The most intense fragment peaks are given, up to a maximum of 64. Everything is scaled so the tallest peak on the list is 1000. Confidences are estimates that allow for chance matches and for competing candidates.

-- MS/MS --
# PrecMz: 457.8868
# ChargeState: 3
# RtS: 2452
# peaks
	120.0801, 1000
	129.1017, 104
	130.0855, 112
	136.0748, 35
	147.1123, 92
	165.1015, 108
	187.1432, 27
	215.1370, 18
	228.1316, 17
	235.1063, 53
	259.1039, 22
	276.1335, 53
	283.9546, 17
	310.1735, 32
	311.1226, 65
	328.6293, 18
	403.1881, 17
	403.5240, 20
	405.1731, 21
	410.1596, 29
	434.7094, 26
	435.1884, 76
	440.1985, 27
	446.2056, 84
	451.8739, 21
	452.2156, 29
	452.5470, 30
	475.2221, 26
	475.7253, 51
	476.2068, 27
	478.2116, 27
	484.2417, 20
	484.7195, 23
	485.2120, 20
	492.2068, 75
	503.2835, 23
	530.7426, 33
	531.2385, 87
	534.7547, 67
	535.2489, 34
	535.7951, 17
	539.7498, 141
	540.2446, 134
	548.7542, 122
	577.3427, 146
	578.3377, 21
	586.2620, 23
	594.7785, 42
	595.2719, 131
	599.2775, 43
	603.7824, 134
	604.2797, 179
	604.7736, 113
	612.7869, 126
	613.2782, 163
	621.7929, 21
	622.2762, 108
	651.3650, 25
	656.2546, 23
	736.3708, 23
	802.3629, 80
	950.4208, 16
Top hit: FQEVLVDNLEK + a calcium ion in place of two protons (+37.947 Da) (site open) (prob. 0.90)
Taxon: Caenorhabditis elegans; Precursor neutral mass: 1370.639 Da
Annotated peaks: {"120.0801": "imm(F)", "129.1017": "y1-H2O", "130.0855": "y1-NH3", "147.1123": "y1", "228.1316": "int(NL)", "259.1039": "b2-NH3", "276.1335": "b2", "328.6293": "y5^2", "405.1731": "b3", "434.7094": "y7^2", "452.2156": "precursor-NH3^3", "452.5470": "precursor-NH3^3 iso1", "475.7253": "y8-NH3^2", "484.2417": "y8^2", "503.2835": "y4", "539.7498": "y9-H2O^2", "540.2446": "y9-NH3^2", "548.7542": "y9^2", "603.7824": "y10-H2O^2", "604.2797": "y10-NH3^2", "612.7869": "y10^2", "656.2546": "y5"}

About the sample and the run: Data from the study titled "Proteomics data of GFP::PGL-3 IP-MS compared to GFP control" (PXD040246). Taxon: Caenorhabditis elegans. Experimental condition: material: embryos; treatment: heat stress (26 °C); extract: GFP-Trap immunoprecipitation. The digestion used trypsin. Acquired on Orbitrap Exploris 480 with HCD.